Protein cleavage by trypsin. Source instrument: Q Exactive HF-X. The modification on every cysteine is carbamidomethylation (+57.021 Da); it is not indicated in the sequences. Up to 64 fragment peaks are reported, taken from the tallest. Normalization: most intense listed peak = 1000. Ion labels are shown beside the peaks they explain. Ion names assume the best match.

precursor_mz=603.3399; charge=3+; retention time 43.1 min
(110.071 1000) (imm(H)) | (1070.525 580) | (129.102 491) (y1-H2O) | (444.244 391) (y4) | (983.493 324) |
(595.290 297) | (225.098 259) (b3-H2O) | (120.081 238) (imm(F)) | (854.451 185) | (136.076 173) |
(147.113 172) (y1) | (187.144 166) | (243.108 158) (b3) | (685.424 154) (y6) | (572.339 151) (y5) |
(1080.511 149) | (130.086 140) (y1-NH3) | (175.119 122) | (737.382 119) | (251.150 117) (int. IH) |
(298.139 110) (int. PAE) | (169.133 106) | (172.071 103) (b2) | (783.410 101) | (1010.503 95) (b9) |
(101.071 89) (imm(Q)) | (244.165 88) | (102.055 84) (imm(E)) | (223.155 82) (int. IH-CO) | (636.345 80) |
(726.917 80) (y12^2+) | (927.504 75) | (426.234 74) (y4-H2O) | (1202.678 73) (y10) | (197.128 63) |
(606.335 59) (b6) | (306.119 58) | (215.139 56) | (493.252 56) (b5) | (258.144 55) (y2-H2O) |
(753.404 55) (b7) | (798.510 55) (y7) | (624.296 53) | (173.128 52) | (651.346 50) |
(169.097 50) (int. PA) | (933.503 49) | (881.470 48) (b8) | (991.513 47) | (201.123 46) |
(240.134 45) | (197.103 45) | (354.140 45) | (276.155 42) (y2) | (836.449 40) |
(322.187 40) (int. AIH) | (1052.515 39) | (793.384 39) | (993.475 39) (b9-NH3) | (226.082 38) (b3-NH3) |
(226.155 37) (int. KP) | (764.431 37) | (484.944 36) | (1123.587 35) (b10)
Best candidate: NGAIHIFQEIIKPAEK 0.99
Calculated mass: 1806.9992 Da | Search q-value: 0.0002 | Order not shown by the fragments: N1-G2, P13-A14